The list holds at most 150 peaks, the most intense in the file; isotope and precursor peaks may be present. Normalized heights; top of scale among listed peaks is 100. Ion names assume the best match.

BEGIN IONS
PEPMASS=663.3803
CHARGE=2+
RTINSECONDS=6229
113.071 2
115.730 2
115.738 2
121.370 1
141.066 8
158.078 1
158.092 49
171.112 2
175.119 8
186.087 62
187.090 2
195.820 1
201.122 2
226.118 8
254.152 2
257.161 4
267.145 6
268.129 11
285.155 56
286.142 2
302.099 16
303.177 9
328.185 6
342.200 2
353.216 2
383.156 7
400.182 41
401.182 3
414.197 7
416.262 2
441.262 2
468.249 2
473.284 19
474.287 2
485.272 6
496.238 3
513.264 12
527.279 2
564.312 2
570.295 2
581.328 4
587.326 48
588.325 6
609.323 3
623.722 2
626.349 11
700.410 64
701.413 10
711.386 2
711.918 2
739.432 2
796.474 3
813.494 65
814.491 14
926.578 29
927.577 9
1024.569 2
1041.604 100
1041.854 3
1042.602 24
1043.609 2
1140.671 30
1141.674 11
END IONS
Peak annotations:
- 175.119: y1+ +R
- 303.177: y2+ +Q
- 416.262: y3+ +L
- 473.284: y4+ +G
- 587.326: y5+ +N
- 700.410: y6+ +L
- 813.494: y7+ +L
- 926.578: y8+ +I
- 1041.604: y9+ +D
- 1140.671: y10+ +V
- 186.087: b2+ +NA
- 285.155: b3+ +V
- 400.182: b4+ +D
- 513.264: b5+ +I
- 626.349: b6+ +L
- 739.432: b7+ +L
- 570.295: y5-NH3+
- 796.474: y7-NH3+
- 1024.569: y9-NH3+
- 267.145: b3-H2O+
- 268.129: b3-NH3+
- 383.156: b4-NH3+
- 496.238: b5-NH3+
- 609.323: b6-NH3+
- 158.092: a2+
- 257.161: a3+
- 485.272: a5+
- 171.112: int AV
- 286.142: int AVD
- 328.185: int VDI
- 342.200: int DIL
- 187.090: b2+ isotope
- 401.182: b4+ isotope
- 474.287: y4+ isotope
- 588.325: y5+ isotope
- 701.413: y6+ isotope
- 814.491: y7+ isotope
- 927.577: y8+ isotope
- 1042.602: y9+ isotope
- 1043.609: y9+ 2nd isotope
- 1141.674: y10+ isotope
Top candidate: NAVDILLNGLQR
Match confidence: very high
Chemical formula: C57H100N18O18 | Monoisotopic mass: 1324.7463 Da | Bonds covered: 10 of 11 | From protein: Glutamine--fructose-6-phosphate aminotransferase [isomerizing] (glmS, A0A3S6QRI9) | Protein positions: 12-23 | Organism: Liquorilactobacillus hordei | Measured neutral mass: 1324.746 Da | Order not fixed by the main ion series: N1-A2

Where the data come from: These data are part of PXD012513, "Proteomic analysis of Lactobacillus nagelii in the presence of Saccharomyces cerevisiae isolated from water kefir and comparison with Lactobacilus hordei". Conditions of this sample: organism: Liquorilactobacillus hordei; strain: TMW 1.1822; material: whole culture cells; treatment: none (single culture); time: 10 hour; medium: water kefir medium. The enzyme used for digestion was trypsin. Mass spectrometer: Q Exactive HF. Fragmentation method: HCD.